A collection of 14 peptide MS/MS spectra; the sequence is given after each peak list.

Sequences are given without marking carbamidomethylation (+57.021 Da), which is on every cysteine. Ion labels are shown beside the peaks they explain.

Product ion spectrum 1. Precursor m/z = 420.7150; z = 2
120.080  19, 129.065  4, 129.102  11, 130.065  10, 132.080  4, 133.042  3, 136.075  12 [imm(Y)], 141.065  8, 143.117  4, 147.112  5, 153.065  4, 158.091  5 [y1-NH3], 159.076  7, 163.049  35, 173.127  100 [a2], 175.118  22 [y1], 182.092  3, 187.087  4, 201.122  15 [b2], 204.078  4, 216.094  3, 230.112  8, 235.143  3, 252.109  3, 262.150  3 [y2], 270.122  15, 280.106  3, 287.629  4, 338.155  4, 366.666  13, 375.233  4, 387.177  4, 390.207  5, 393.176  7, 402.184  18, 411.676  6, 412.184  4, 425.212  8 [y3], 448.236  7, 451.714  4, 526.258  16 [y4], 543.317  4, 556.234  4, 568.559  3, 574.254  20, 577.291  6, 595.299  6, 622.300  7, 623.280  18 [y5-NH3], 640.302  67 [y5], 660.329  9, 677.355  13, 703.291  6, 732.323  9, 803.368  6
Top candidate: SLNTYSR
Estimated confidence: near certain
Other candidates: n/a
Formula: C35H57N11O13 | Monoisotopic mass: 839.4137 Da | From protein: Malic enzyme (men-1, Q9U296) | Protein positions: 531-537 | Order not fixed by the main ion series: S1-L2

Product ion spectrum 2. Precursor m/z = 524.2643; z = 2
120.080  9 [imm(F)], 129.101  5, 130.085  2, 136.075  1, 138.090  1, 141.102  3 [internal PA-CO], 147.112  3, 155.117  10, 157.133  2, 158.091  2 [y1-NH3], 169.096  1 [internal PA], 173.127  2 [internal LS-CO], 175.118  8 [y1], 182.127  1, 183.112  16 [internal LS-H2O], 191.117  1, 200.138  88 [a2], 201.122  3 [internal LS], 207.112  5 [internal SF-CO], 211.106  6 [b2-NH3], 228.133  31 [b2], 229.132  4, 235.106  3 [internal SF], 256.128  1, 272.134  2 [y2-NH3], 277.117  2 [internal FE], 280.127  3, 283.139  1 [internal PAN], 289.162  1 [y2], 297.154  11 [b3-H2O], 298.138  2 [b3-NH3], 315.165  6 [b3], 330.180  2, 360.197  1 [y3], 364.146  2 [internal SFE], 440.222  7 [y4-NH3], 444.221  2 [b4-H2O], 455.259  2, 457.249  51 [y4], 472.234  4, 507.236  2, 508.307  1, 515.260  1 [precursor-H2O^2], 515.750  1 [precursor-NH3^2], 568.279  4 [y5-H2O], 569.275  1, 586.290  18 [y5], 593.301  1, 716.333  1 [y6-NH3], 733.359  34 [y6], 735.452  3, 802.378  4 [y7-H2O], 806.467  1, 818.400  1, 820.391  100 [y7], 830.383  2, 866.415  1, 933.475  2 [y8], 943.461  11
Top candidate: NLSFEPANR
Estimated confidence: near certain
Other candidates: n/a
Formula: C45H70N14O15 | Monoisotopic mass: 1046.5145 Da | From protein: SWI/SNF chromatin remodeling complex subunit swsn-7 (swsn-7, Q09441) | Protein positions: 305-313 | Order not fixed by the main ion series: none

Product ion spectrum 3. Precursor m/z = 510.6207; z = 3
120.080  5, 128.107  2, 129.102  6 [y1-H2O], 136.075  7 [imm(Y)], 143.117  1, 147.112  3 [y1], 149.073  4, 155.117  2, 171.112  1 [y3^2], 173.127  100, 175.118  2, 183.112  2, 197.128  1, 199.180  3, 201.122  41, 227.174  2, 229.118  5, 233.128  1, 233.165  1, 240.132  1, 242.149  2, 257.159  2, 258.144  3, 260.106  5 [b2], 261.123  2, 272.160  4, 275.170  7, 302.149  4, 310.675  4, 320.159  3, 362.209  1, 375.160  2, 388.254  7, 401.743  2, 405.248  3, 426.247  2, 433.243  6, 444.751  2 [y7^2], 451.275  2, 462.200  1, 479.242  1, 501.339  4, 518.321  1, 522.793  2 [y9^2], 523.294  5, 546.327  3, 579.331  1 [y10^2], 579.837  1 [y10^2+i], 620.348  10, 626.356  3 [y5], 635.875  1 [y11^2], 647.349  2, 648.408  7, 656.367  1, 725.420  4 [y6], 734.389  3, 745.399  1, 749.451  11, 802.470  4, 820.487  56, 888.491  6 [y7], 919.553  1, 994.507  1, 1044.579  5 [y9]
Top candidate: MQLIGVYVERPPK
Estimated confidence: very likely
Other candidates: n/a
Formula: C70H116N18O18S | Monoisotopic mass: 1528.8436 Da | From protein: Phosphatidylinositol 3,4,5-trisphosphate 3-phosphatase and dual-specificity protein phosphatase daf-18 (daf-18, G5EE01) | Protein positions: 238-250 | Order not fixed by the main ion series: M1-Q2, G5-V6, E9-R10

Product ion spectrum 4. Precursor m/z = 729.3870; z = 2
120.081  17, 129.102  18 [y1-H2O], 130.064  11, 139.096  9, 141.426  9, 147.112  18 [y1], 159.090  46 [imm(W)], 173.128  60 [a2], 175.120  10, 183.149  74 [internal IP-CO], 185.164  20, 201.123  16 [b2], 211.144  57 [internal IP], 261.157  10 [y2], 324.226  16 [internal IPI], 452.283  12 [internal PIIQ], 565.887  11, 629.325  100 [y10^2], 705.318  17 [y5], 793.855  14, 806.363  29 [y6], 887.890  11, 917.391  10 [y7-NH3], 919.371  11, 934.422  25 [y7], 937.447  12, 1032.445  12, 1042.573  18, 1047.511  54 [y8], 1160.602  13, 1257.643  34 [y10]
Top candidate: SIPIIQTWEENK
Estimated confidence: near certain
Other candidates: n/a
Formula: C66H104N16O21 | Monoisotopic mass: 1456.7562 Da | From protein: Spindle-defective protein 5 (spd-5, P91349) | Protein positions: 59-70 | Order not fixed by the main ion series: S1-I2, P3-I4, W8-E10

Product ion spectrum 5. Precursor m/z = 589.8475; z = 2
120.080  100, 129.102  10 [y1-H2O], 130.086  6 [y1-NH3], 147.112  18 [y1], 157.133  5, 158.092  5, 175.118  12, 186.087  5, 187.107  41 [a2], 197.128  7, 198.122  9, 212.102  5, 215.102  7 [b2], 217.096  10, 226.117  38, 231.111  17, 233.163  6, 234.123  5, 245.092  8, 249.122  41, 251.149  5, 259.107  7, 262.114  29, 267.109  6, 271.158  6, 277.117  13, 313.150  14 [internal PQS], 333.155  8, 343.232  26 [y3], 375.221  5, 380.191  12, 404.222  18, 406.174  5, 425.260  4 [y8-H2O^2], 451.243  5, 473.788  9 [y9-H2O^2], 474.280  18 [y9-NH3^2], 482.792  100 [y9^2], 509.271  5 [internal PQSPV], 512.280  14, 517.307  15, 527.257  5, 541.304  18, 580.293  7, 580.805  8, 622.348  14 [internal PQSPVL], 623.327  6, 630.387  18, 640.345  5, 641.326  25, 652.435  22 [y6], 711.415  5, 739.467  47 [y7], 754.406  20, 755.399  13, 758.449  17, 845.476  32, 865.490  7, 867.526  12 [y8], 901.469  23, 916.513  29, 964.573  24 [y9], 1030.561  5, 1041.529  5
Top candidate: DVPQSPVLPVK
Estimated confidence: very likely
Other candidates: n/a
Formula: C54H91N13O16 | Monoisotopic mass: 1177.6707 Da | From protein: HoloCentric chromosome binding Protein (hcp-1, O76447) | Protein positions: 201-211 | Order not fixed by the main ion series: D1-V2, P6-L8, P9-V10

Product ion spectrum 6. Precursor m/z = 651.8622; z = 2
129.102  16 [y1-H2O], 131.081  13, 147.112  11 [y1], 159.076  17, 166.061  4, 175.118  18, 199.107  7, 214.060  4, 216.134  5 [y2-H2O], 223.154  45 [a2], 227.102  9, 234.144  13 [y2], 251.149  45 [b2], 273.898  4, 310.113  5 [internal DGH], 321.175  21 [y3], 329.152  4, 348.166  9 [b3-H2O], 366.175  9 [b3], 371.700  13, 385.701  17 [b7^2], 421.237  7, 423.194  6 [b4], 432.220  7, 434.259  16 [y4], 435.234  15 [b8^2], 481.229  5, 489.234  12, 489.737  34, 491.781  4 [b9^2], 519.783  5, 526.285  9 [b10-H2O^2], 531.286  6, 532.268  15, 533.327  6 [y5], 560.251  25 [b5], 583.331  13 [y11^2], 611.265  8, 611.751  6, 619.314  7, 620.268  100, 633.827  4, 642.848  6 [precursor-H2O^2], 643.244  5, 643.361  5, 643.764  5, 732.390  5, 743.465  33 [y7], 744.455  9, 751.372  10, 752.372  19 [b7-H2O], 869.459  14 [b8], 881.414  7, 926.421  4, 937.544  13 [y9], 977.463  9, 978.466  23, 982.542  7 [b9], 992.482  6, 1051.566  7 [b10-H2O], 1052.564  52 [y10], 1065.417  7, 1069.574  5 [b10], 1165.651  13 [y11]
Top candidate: HLDGHPLVLSSK
Estimated confidence: near certain
Other candidates: n/a
Formula: C58H95N17O17 | Monoisotopic mass: 1301.7092 Da | From protein: DNaJ domain (Prokaryotic heat shock protein) (dnj-19, O16303) | Protein positions: 315-326 | Order not fixed by the main ion series: P6-L7

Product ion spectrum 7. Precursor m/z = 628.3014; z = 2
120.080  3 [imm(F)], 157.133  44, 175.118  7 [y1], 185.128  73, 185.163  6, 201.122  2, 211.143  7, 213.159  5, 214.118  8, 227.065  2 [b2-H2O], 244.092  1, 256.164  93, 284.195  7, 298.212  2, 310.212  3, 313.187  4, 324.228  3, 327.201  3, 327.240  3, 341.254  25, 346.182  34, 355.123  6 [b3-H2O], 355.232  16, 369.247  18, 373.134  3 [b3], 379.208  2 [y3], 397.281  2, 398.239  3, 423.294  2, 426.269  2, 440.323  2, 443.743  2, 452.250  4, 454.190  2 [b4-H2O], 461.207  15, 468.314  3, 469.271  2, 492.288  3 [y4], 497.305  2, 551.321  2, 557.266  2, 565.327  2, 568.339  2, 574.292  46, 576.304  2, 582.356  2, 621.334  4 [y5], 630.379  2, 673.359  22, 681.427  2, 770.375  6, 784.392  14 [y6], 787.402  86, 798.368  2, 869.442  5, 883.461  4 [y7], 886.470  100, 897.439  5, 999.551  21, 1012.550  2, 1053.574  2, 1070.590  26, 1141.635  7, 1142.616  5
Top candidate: EDQVYELFGR
Estimated confidence: very likely
Other candidates: n/a
Formula: C56H82N14O19 | Monoisotopic mass: 1254.5881 Da | From protein: Nuclear cap-binding protein subunit 2 (ncbp-2, Q93594) | Protein positions: 50-59 | Order not fixed by the main ion series: E1-Q3, F8-G9

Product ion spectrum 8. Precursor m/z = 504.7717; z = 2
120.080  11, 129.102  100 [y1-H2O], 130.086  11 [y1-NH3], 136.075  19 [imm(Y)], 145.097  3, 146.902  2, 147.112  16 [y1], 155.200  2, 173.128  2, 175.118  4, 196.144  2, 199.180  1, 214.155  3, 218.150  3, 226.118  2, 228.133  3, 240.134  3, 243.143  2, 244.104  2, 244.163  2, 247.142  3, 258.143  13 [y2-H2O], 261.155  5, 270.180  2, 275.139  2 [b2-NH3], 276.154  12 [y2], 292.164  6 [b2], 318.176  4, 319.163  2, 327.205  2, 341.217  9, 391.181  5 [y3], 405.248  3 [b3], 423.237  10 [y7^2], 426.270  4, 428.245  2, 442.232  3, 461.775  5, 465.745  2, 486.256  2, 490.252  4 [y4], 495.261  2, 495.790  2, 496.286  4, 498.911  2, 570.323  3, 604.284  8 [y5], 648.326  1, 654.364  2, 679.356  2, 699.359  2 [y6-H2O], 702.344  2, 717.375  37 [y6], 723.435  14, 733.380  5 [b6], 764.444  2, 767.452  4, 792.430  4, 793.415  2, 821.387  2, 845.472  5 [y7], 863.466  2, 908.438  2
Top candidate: YKLNVDEK
Estimated confidence: near certain
Other candidates: n/a
Formula: C45H73N11O15 | Monoisotopic mass: 1007.5288 Da | Order not fixed by the main ion series: none

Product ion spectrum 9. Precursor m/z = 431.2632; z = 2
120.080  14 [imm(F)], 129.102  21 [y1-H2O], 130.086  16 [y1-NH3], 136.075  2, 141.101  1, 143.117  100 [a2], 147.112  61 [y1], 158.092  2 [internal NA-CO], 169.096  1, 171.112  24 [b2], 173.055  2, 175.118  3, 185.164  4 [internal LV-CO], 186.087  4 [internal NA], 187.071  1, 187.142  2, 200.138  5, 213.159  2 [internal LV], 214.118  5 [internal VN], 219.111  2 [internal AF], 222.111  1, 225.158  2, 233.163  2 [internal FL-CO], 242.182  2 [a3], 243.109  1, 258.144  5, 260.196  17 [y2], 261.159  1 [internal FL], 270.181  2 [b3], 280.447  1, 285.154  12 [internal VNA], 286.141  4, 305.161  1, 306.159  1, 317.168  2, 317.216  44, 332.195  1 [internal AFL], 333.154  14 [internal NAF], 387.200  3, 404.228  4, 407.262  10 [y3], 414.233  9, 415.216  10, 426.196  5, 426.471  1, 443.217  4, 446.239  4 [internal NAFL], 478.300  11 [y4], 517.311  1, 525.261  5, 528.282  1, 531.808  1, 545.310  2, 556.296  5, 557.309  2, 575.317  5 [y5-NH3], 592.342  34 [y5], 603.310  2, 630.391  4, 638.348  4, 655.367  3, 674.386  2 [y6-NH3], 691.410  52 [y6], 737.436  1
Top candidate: GLVNAFLK
Estimated confidence: near certain
Other candidates: n/a
Formula: C41H68N10O10 | Monoisotopic mass: 860.5120 Da | From protein: Nuclear pore protein (npp-13, Q9BKT9) | Protein positions: 272-279 | Order not fixed by the main ion series: G1-L2

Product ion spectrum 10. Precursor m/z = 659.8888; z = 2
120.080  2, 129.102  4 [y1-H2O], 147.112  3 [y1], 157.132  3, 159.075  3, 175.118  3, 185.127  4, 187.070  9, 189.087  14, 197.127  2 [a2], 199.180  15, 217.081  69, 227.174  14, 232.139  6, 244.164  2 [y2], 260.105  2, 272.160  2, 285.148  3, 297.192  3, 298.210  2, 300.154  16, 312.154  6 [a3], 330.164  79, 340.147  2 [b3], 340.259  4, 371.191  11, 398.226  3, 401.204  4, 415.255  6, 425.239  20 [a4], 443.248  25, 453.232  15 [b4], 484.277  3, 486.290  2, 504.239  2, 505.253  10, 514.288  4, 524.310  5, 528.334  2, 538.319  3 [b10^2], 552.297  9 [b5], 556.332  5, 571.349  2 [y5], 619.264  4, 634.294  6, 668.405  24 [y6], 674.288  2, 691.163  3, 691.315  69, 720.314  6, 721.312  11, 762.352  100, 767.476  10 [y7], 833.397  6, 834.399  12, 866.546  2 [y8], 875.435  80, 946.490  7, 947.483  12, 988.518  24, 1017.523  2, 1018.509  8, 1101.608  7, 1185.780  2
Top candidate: [Gln->pyro-Glu]-QLDLVVPAKQPK
Estimated confidence: very likely
Other candidates: n/a
Formula: C61H103N15O17 | Monoisotopic mass: 1317.7656 Da | From protein: Zygote defective protein 9 (zyg-9, G5EEM5) | Protein positions: 162-173 | Order not fixed by the main ion series: Q1-D3, A8-Q10

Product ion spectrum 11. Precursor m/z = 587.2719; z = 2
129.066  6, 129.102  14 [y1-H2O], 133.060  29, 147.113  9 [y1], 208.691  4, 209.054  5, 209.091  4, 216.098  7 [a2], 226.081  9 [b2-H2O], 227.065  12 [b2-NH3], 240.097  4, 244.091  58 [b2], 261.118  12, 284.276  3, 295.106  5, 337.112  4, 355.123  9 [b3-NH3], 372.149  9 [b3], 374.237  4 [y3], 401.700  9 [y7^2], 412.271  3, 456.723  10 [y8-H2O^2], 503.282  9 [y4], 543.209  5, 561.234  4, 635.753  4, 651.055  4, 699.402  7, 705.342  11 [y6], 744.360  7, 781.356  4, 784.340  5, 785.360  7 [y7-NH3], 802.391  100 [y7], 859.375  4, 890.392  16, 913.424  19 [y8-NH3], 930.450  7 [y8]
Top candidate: DQQPSDENLK
Estimated confidence: near certain
Other candidates: n/a
Formula: C47H76N14O21 | Monoisotopic mass: 1172.5309 Da | From protein: Dolichyl-diphosphooligosaccharide--protein glycosyltransferase subunit 2 (ostd-1, P91390) | Protein positions: 34-43 | Order not fixed by the main ion series: D1-Q2, S5-D6, N8-L9

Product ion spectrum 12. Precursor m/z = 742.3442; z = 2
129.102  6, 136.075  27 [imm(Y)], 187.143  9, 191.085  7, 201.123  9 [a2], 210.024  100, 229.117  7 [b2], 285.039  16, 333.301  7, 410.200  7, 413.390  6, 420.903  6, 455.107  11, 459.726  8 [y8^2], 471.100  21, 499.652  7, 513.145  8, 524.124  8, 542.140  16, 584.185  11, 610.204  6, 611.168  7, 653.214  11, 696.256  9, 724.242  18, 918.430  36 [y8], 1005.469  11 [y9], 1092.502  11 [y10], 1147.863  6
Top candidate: LDYSSPNFAENAR
Estimated confidence: very likely
Other candidates: n/a
Formula: C64H94N18O23 | Monoisotopic mass: 1482.6739 Da | From protein: Uncharacterized protein E02H1.5 (E02H1.5, Q09526) | Protein positions: 126-138 | Order not fixed by the main ion series: L1-D2, P6-R13

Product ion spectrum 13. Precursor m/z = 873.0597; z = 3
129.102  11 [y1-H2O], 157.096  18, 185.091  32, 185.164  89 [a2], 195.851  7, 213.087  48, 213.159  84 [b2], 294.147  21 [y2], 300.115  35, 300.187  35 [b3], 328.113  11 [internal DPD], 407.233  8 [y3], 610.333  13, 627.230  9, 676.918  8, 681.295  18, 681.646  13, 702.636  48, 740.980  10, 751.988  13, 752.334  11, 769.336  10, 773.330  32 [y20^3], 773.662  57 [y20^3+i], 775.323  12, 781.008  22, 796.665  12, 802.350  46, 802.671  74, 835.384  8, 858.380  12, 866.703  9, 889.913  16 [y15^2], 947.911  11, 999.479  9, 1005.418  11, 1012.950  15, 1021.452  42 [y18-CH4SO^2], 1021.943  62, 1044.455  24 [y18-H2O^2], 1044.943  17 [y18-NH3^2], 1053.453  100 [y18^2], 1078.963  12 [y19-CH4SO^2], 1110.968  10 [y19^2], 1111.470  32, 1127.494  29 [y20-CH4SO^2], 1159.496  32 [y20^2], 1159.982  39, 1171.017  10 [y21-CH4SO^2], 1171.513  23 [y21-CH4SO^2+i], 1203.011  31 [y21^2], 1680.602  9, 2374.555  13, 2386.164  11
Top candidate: LVSPDPDDLEM[Oxidation]GAEHTQTEEIM[Oxidation]K
Estimated confidence: very likely
Other candidates: n/a
Formula: C108H173N27O44S2 | Monoisotopic mass: 2616.1571 Da | From protein: DRBM domain-containing protein (rde-4, G5EBF5) | Protein positions: 313-335 | Order not fixed by the main ion series: L1-V2, P6-D8, L9-E20, M22-K23

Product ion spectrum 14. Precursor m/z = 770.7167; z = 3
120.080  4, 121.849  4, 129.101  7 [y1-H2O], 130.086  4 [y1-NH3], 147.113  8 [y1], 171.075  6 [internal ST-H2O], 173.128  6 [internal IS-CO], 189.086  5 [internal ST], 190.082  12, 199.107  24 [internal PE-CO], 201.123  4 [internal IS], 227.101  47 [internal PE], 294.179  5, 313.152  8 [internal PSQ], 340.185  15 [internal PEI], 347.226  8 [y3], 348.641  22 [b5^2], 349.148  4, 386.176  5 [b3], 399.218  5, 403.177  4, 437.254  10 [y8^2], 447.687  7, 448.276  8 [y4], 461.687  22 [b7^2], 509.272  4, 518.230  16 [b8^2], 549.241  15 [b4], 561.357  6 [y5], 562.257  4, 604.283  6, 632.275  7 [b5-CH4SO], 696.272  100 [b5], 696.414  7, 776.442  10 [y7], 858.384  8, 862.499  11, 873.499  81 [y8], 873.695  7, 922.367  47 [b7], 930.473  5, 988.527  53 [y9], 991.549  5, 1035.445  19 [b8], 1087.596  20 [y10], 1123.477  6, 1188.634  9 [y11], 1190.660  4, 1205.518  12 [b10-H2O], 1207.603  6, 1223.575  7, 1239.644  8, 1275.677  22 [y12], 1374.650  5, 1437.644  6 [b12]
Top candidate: RDNYM[Oxidation]PEISTVDPSQLTSIK
Estimated confidence: near certain
Other candidates: n/a
Formula: C98H160N26O36S | Monoisotopic mass: 2309.1209 Da | From protein: Small ribosomal subunit protein eS17 (rps-17, O01692) | Protein positions: 81-100 | Order not fixed by the main ion series: R1-N3, P6-E7, S14-Q15, S18-I19

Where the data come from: This sample is of Caenorhabditis elegans origin. Recorded for this sample: material: embryos; treatment: heat stress (26 °C); extract: GFP-Trap immunoprecipitation. Protein cleavage by trypsin. Measured on Orbitrap Exploris 480 (HCD).